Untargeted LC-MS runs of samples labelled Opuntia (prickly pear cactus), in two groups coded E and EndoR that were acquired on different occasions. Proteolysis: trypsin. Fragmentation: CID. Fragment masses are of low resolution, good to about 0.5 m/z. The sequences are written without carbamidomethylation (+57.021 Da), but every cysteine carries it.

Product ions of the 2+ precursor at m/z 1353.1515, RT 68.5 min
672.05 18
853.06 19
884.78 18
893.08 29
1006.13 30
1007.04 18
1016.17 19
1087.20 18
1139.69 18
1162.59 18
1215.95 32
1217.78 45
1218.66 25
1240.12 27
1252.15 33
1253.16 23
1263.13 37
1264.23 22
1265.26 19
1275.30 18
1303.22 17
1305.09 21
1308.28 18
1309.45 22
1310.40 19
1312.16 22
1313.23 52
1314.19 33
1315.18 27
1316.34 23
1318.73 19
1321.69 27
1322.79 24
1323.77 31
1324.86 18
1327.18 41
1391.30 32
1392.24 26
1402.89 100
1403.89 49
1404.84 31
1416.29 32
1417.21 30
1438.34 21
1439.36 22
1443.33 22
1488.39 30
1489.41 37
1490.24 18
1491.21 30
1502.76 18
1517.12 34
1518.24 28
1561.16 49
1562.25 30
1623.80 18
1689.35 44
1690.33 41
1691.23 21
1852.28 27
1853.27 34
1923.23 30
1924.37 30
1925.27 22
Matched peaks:
y9	893.08
y10 +L	1006.13
y13 +GSI	1263.13
y14 +Q	1391.30
y18	1689.35
y25^2	1217.78
b9	853.06
b10 +Y	1016.17
y10 13C	1007.04
y13 13C	1264.23
y14 13C	1392.24
y18 13C	1690.33
What it could be:
1) GVNPDEAVAYGAAVQGSILSGEGGEETK 90%
PTMs: none
Precursor mass error: +2.1 ppm
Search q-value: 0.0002
Neutral mass: 2704.288 Da